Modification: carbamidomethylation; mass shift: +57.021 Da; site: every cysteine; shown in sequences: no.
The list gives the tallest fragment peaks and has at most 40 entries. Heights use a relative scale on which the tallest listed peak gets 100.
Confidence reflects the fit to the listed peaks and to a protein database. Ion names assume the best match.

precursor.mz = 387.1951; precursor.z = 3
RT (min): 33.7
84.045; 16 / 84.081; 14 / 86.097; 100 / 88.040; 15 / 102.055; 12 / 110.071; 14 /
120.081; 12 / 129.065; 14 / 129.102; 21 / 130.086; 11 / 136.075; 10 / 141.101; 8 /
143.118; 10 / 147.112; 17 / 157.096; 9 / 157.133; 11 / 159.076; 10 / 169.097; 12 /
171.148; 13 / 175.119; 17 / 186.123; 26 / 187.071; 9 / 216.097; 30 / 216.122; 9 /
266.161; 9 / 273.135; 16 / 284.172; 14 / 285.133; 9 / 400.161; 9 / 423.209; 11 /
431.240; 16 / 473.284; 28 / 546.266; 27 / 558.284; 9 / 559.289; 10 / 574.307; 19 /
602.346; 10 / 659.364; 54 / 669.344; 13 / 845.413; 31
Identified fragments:
* 147.112 = y1+
* 284.172 = y2+
* 431.240 = y3+
* 216.122 = y3++
* 546.266 = y4+
* 845.413 = y7+
* 423.209 = y7++
* 216.097 = b2+
* 129.102 = y1-H2O+
* 130.086 = y1-NH3+
* 266.161 = y2-H2O+
* 157.096 = internal VG
* 159.076 = internal GE-CO
* 187.071 = internal GE
* 285.133 = internal FH
* 400.161 = internal DFH
* 84.045 = imm(E-H2O)
* 84.081 = imm(K-NH3)
* 86.097 = imm(L/I)
* 88.040 = imm(D)
* 102.055 = imm(E)
* 110.071 = imm(H)
* 120.081 = imm(F)
Peptide matches:
1. TNVGEIDFHK, probability 99%
Mods: none
Matched intensity: 60%
Taxon: Nasonia vitripennis
Order taken from the database: T1-N2, G4-I6

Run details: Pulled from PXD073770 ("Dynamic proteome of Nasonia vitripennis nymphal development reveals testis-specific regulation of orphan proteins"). Source species: Nasonia vitripennis. The enzyme used for digestion was trypsin. Instrument = Q Exactive HF.